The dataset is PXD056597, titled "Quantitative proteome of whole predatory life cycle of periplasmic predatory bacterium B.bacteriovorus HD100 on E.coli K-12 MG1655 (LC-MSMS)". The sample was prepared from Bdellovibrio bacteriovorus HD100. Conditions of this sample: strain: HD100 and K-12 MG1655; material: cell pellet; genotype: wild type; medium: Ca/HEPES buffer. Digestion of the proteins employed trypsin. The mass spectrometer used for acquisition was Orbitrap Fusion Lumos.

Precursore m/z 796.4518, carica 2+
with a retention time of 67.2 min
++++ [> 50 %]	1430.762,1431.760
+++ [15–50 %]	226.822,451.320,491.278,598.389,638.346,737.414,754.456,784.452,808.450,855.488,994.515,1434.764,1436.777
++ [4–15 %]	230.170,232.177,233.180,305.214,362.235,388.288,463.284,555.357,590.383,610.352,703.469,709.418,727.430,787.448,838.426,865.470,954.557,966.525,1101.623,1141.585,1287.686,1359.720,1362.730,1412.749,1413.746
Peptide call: (+304.21)-GEFVAGEFK(+304.21) (very high)
PTMs: a TMTpro tag on the N-terminus and a TMTpro tag on K9; Molecular formula: C62[13C]14H116N12[15N]4O20; Calculated monoisotopic mass: 1590.8903 Da; Error: -0.8 ppm; Backbone bonds with an ion: 8 of 8; Protein: Methyl-accepting chemotaxis protein (mcpA, Q6MJE7); Position in protein: 113-121; Taxon: Bdellovibrio bacteriovorus; Neutral mass: 1590.889 Da; Order not shown by the fragments: none
Peak annotations: 638.346 [b3], 855.488 [y5], 737.414 [b4], 784.452 [y4], 808.450 [b5], 451.320 [y1], 994.515 [b7], 598.389 [y2], 491.278 [b2], 709.418 [y3-H2O], 954.557 [y6], 305.214 [intact tag], 865.470 [b6], 1101.623 [y7], 1141.585 [b8], 362.235 [b1], 610.352 [a3], 463.284 [a2], 727.430 [y3], 966.525 [a7], 787.448 [p-H2O 2+]